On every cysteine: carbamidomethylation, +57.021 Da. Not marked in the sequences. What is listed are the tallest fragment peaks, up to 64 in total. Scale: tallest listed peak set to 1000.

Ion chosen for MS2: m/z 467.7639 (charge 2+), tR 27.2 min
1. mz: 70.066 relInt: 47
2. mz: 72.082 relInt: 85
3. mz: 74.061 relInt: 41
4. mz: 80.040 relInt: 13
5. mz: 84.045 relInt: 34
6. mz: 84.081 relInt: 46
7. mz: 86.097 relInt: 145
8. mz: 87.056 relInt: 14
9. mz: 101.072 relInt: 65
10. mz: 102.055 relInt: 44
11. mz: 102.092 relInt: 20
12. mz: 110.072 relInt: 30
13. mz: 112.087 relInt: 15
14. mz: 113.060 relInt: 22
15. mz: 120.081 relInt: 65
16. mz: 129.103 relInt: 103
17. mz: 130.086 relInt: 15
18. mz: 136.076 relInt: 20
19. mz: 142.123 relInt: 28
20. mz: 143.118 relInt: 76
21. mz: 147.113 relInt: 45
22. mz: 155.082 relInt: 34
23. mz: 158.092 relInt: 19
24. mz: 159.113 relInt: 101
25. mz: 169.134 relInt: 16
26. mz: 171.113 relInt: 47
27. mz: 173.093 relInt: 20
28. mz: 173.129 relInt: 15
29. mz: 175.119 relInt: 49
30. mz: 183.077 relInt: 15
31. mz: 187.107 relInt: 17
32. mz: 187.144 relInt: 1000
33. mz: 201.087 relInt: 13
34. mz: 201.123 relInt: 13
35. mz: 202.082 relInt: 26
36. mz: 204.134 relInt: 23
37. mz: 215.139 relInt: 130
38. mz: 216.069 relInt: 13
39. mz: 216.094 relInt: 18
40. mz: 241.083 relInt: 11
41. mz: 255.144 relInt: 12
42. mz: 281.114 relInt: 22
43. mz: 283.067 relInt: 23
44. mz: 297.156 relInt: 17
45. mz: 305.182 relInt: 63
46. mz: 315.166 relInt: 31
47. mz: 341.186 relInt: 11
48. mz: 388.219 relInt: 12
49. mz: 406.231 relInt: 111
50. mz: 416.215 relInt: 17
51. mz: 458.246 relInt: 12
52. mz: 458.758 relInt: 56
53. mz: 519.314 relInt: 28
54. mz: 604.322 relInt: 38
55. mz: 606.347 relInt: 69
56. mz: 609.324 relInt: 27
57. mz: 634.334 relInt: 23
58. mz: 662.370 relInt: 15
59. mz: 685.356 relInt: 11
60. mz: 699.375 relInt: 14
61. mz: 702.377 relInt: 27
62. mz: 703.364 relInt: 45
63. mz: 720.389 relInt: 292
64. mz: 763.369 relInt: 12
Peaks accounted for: 147.113 [y1+], 305.182 [y3+], 406.231 [y4+], 519.314 [y5+], 606.347 [y6+], 720.389 [y7+], 215.139 [b2+], 416.215 [b4+], 129.103 [y1-H2O+], 130.086 [y1-NH3+], 388.219 [y4-H2O+], 702.377 [y7-H2O+], 703.364 [y7-NH3+], 74.061 [a1+], 187.144 [a2+], 458.758 [prec-H2O++], 173.129 [int. SI-CO], 201.123 [int. SI], 202.082 [int. NS], 297.156 [int. INS-H2O], 315.166 [int. INS], 84.081 [immonium K-NH3], 86.097 [immonium L/I], 87.056 [immonium N]
Possible identities:
- TINSITGTK, 99%
PTMs: none
Molecular formula: C39H71N11O15
Monoisotopic mass: 933.5131 Da
Precursor mass error: +0.1 ppm
Protein: Prohibitin (Phb1, D7FVV6)
Location: 74-82
Neutral mass: 933.513 Da
Order not fixed by the main ion series: T1-I2, G7-T8

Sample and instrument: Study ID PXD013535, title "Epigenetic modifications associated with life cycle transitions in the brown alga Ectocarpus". The sample originates from Ectocarpus siliculosus. Sample conditions: strain: Ec32; material: histones from isolated nuclei; extract: acid-extracted histones, SDS-PAGE gel band, protease digest. Proteolysis: trypsin. How were the spectra acquired? On Q Exactive HF-X, using HCD.